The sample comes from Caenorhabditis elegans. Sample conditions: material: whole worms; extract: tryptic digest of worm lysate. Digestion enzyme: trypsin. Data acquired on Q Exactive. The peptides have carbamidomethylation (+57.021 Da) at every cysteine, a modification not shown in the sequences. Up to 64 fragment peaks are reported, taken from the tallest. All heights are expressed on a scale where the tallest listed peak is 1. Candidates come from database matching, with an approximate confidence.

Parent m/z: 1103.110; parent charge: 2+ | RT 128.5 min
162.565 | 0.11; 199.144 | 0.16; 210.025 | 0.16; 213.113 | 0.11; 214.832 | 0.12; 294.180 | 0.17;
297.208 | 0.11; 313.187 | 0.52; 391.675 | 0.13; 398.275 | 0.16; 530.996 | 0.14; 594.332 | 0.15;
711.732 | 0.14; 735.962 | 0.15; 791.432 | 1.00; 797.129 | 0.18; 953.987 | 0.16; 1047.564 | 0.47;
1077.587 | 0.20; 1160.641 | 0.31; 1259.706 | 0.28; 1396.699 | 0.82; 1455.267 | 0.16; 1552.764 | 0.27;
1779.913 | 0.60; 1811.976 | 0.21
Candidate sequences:
- VVNIGGLGVGFDSAKPLTGEFK: 0.90
Chemical formula: C101H161N25O30 | Monoisotopic mass: 2204.1841 Da | Share of listed intensity explained: 50% | Bond coverage: 7 of 21 | Protein match: UDP-glucuronosyltransferase (ugt-62, Q21603) | Position in protein: 270-291 | Species: Caenorhabditis elegans | Observed mass: 2204.205 Da
Peak identities:
791.432	y7
1396.699	y13
1779.913	y18
313.187	b3
1077.587	y10
294.180	y2
199.144	b2